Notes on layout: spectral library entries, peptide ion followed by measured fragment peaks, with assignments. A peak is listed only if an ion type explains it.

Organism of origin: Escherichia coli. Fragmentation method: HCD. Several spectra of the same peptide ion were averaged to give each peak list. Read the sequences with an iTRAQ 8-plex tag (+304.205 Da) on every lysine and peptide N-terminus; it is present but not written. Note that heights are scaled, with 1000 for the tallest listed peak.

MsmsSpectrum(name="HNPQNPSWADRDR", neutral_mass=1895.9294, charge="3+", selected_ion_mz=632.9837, peak_mz=[101.072, 110.072, 157.098, 158.094, 159.093, 175.120, 185.093, 212.105, 221.639, 223.629, 226.120, 272.137, 278.662, 290.148, 305.213, 327.189, 340.164, 391.218, 414.277, 428.241, 429.230, 439.727, 442.273, 446.250, 448.240, 454.208, 493.235, 501.745, 528.320, 544.252, 556.317, 615.289, 627.316, 662.817, 671.324, 719.837, 728.344, 801.368, 888.403, 895.468, 984.474, 985.457, 1002.479, 1099.507, 1324.614], y=[85, 645, 139, 79, 142, 1000, 36, 87, 202, 420, 248, 126, 427, 128, 228, 151, 234, 121, 248, 178, 72, 38, 473, 115, 154, 42, 51, 188, 106, 68, 536, 106, 128, 55, 454, 97, 237, 73, 82, 52, 64, 244, 55, 123, 127], annotation=["immonium Q", "immonium H", "internal PS-CO", "y1-NH3", "immonium W", "y1", "internal PS", "internal NP", "b1²⁺", "y3²⁺", "internal PQ", "y2-H2O", "b2²⁺", "y2", "cleaved tag", "b3²⁺", "internal NPQ", "b4²⁺", "a1", "y3-H2O", "y3-NH3", "b5-NH3²⁺", "b1", "y3", "b5²⁺", "internal NPQN", "y8-NH3²⁺", "y8²⁺", "a2", "y4-NH3", "b2", "y5-NH3", "precursor-NH3³⁺", "y11-NH3²⁺", "y11²⁺", "y12-NH3²⁺", "y12²⁺", "y6-NH3", "y7-NH3", "b5", "y8-H2O", "y8-NH3", "y8", "y9-NH3", "y11-NH3"])
ID confidence: 0.99

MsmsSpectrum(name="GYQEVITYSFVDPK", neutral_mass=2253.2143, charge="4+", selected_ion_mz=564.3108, peak_mz=[101.072, 102.055, 136.076, 274.689, 305.211, 362.233, 451.318, 452.329, 497.301, 525.299, 548.378, 653.358, 663.396, 782.400, 881.468, 994.537, 1077.582], y=[138, 213, 803, 480, 480, 308, 1000, 54, 136, 247, 629, 169, 58, 348, 174, 131, 46], annotation=["immonium Q", "immonium E", "immonium Y", "y2²⁺", "cleaved tag", "b1", "y1", "y1 13C", "a2", "b2", "y2", "b3", "y3", "b4", "b5", "b6", "b7-H2O"])
ID confidence: 0.99

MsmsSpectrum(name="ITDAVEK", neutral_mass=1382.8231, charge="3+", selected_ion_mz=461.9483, peak_mz=[102.056, 288.121, 305.211, 390.301, 418.297, 433.310, 451.319, 501.337, 519.347, 562.352, 580.362, 616.361, 634.373, 677.416, 679.432, 705.411, 804.479], y=[180, 41, 335, 58, 511, 46, 484, 66, 66, 177, 408, 57, 1000, 95, 61, 438, 40], annotation=["immonium E", "internal TDA", "cleaved tag", "a1", "b1", "y1-H2O", "y1", "b2-H2O", "b2", "y2-H2O", "y2", "b3-H2O", "b3", "a4", "y3", "b4", "b5"])
ID confidence: 0.99

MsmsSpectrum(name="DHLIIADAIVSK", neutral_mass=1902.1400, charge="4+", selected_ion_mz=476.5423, peak_mz=[110.072, 159.114, 187.109, 199.181, 227.175, 269.678, 279.152, 300.158, 305.211, 335.695, 392.237, 420.237, 448.779, 451.317, 484.295, 529.300, 538.350, 541.812, 557.298, 577.332, 637.417, 670.384, 783.464, 1082.603, 1153.667], y=[266, 61, 45, 78, 85, 73, 557, 90, 153, 1000, 857, 343, 229, 659, 138, 50, 715, 771, 399, 102, 148, 283, 165, 54, 46], annotation=["immonium H", "internal VS-CO", "internal VS", "internal LI-CO", "internal LI", "y2²⁺", "b2²⁺", "internal IAD", "cleaved tag", "b3²⁺", "b4²⁺", "b1", "b5²⁺", "y1", "b6²⁺", "a2", "y2", "b7²⁺", "b2", "b8²⁺", "y3", "b3", "b4", "b7", "b8"])
ID confidence: 0.99

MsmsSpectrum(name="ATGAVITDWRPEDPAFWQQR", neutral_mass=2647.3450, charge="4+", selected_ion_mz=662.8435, peak_mz=[101.072, 102.056, 158.094, 159.093, 175.120, 286.153, 303.180, 305.212, 342.132, 376.250, 414.213, 431.241, 459.288, 477.299, 516.308, 534.321, 577.364, 605.359, 617.320, 676.435, 704.428, 764.390, 808.399, 835.430, 858.952, 865.911, 916.438, 932.482, 972.980, 1033.586, 1273.607], y=[132, 141, 85, 625, 311, 76, 170, 298, 71, 353, 62, 180, 57, 98, 72, 524, 230, 1000, 301, 86, 555, 247, 506, 50, 142, 86, 225, 699, 148, 59, 130], annotation=["immonium Q", "immonium E", "y1-NH3", "immonium W", "y1", "y2-NH3", "y2", "cleaved tag", "internal PED", "b1", "y3-NH3", "y3", "b2-H2O", "b2", "b3-H2O", "b3", "a4", "b4", "y4", "a5", "b5", "y5", "y12²⁺", "y6", "b13²⁺", "y13²⁺", "y14²⁺", "y7", "y15²⁺", "b8", "y10"])
ID confidence: 0.99